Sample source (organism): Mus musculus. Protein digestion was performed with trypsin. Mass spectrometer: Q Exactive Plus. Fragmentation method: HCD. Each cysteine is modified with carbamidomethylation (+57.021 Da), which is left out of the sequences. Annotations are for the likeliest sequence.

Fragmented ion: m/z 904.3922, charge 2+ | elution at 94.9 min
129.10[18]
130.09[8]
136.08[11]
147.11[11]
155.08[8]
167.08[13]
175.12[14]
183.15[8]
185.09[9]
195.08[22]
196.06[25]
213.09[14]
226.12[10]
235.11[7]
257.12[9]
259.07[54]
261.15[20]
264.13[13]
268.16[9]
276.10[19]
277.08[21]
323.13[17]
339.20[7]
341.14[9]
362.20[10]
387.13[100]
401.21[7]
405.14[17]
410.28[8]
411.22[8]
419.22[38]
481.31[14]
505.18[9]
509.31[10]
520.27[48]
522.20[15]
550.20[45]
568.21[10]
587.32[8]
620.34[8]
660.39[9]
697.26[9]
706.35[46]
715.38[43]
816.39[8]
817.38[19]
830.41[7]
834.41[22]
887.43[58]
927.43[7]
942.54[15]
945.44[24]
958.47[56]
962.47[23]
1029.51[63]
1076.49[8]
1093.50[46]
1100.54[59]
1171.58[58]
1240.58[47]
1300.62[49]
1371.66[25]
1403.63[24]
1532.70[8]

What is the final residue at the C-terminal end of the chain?
Lysine (K).

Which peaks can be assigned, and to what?
y1-H2O (129.10) | y1-NH3 (130.09) | immonium Y (136.08) | y1 (147.11) | b2-CH4SO (213.09) | internal QQ (257.12) | b2-H2O (259.07) | y2 (261.15) | internal M(+15.99)Q (276.10) | b2 (277.08) | b3-CH4SO (341.14) | y3 (362.20) | b3-H2O (387.13) | y4-H2O (401.21) | b3 (405.14) | y4 (419.22) | y5 (520.27) | b4-H2O (550.20) | b4 (568.21) | b5-H2O (697.26) | y6 (706.35) | y7-H2O (816.39) | y7-NH3 (817.38) | y7 (834.41) | y8-NH3 (945.44) | y8 (962.47) | y9-NH3 (1076.49) | y9 (1093.50) | y10 (1240.58) | y11 (1403.63)

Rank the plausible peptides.
1. EM(+15.99)QYFMQQWTGTNK 99%
Likely interfering peptide: GLGPLAEAAAAGDGAAAAGAAR, 2+, precursor 904.97. Ions: y1 (175.12) | b6 (509.31) | y7 (587.32) | y9 (715.38) | y10 (830.41) | y11 (887.43) | y12 (958.47) | y13 (1029.51) | y14 (1100.54) | y15 (1171.58) | y16 (1300.62) | y17 (1371.66)